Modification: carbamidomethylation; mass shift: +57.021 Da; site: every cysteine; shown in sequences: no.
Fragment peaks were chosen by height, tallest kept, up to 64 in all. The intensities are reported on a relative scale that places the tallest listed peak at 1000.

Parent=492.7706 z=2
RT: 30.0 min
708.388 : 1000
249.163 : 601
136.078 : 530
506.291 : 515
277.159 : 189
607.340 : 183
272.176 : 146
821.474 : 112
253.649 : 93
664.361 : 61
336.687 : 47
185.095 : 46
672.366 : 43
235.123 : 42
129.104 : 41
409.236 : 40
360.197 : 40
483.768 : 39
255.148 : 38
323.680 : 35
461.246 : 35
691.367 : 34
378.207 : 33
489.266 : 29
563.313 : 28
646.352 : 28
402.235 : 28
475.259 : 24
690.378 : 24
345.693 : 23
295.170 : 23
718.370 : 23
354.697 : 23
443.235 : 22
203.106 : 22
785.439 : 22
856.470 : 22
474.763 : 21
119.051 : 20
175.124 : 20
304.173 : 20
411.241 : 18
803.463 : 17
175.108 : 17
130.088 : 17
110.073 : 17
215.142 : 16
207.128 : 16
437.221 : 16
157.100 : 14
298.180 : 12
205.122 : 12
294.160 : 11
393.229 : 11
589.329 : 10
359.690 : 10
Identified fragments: y1+ +R 175.124, y2+ +P 272.176, y3+ +H 409.236, y4+ +P 506.291, y4++ 253.649, y5+ +T 607.340, y5++ 304.173, y6+ +T 708.388, y6++ 354.697, y7+ +L 821.474, y7++ 411.241, b2+ +YL 277.159, b3+ +T 378.207, y2-NH3+ 255.148, y4-NH3+ 489.266, y5-H2O+ 589.329, y5-H2O++ 295.170, y6-H2O+ 690.378, y6-NH3+ 691.367, y6-H2O++ 345.693, y7-H2O+ 803.463, y7-H2O++ 402.235, b3-H2O+ 360.197, b4-H2O+ 461.246, a2+ 249.163, p-H2O++ 483.768, internal-TT-H2O 185.095, internal-TT 203.106, internal-PH-CO 207.128, internal-LT 215.142, internal-PH 235.123, internal-TTPH 437.221, Imm-H 110.073, Imm-Y 136.078
Possible identities:
1) YLTTPHPR: 0.99
Modifications: none
Theoretical neutral mass: 983.5189 Da
Bonds covered: 7 of 7
Protein match: Kin of IRRE-like protein 2 (KIRREL2, Q6UWL6)
Protein positions: 661-668
Protein's organism: Homo sapiens
Precursor neutral mass: 983.527 Da
Stretches of unproven order: none

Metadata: Sampled organism(s): Homo sapiens. Fragmentation used: HCD.